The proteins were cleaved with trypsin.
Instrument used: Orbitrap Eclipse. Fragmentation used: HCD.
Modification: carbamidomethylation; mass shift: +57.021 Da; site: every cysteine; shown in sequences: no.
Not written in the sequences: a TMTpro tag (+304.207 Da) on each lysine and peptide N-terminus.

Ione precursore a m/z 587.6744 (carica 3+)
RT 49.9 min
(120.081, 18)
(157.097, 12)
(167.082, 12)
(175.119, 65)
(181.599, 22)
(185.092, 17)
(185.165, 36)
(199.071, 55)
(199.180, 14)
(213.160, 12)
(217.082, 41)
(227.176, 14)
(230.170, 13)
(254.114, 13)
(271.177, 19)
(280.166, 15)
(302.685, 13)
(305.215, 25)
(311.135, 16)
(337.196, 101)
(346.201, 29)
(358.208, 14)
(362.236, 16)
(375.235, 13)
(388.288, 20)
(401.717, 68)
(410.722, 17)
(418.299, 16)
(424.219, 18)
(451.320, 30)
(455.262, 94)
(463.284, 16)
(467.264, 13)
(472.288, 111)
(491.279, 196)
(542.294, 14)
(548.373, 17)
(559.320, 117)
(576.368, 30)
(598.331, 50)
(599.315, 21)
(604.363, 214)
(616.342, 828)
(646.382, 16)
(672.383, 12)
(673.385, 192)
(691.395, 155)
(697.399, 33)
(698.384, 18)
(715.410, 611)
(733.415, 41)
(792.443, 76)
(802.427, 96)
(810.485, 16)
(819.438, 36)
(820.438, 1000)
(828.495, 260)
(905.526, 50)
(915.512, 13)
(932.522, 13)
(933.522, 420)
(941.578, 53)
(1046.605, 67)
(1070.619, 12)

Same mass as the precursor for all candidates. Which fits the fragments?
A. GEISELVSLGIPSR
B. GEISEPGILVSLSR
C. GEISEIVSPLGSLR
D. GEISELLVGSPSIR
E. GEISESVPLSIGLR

Candidate D: GEISELLVGSPSIR. Count the b and y ions that match: 11 for A, 9 for B, 11 for C, 18 for D and 8 for E.

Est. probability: 0.99
Peak labels: [(820.438, "b5"), (616.342, "y6"), (715.410, "y7"), (933.522, "b6"), (828.495, "y8"), (604.363, "b3"), (491.279, "b2"), (673.385, "b4-H2O"), (691.395, "b4"), (559.320, "y5"), (472.288, "y4"), (802.427, "b5-H2O"), (455.262, "y4-NH3"), (792.443, "a5"), (1046.605, "b7"), (175.119, "y1"), (199.071, "int(SE-H2O)"), (941.578, "y9"), (905.526, "a6"), (598.331, "y6-H2O"), (217.082, "int(SE)"), (185.165, "int(LV-CO)"), (697.399, "y7-H2O"), (576.368, "a3"), (305.215, "tag ion"), (599.315, "y6-NH3"), (271.177, "y2-NH3"), (698.384, "y7-NH3"), (185.092, "int(SP)"), (362.236, "b1"), (810.485, "y8-H2O"), (463.284, "a2"), (280.166, "y5++"), (199.180, "int(LL-CO)"), (358.208, "y7++"), (227.176, "int(LL)"), (542.294, "y5-NH3"), (467.264, "y13+++"), (375.235, "y3"), (915.512, "b6-H2O"), (213.160, "int(LV)"), (167.082, "int(SP-H2O)"), (1070.619, "y10"), (157.097, "int(VG)")]